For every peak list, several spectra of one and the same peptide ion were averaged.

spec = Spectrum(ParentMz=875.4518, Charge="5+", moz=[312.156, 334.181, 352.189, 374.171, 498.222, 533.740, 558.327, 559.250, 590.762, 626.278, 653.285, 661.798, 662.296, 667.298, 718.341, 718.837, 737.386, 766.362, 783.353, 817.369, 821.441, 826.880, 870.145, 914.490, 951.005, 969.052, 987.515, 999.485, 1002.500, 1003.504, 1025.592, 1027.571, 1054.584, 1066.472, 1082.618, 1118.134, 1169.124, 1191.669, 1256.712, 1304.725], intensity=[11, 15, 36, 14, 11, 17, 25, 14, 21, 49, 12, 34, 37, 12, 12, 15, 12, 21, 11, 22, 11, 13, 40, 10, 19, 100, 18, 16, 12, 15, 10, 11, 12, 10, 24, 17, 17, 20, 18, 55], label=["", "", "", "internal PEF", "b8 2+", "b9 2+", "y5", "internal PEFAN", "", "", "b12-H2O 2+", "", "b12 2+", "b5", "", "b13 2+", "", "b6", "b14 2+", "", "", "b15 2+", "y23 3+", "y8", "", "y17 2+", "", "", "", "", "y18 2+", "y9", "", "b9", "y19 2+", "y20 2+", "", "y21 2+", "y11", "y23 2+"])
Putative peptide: HHQTYVNN[+0.9840]AN[+0.9840]AALESLPEFANLPVEELITKLDQLPADKK
Confidence: 0.45
Not ruled out: HHQTYVN[+0.9840]NAN[+0.9840]AALESLPEFANLPVEELITKLDQLPADKK (confidence 0.40)
The fragments leave the site open.
From protein: Superoxide dismutase [Mn] (sodA, P00448); Residues: 31-69

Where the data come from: The biological source of the sample is Escherichia coli. Method used for fragmentation: HCD.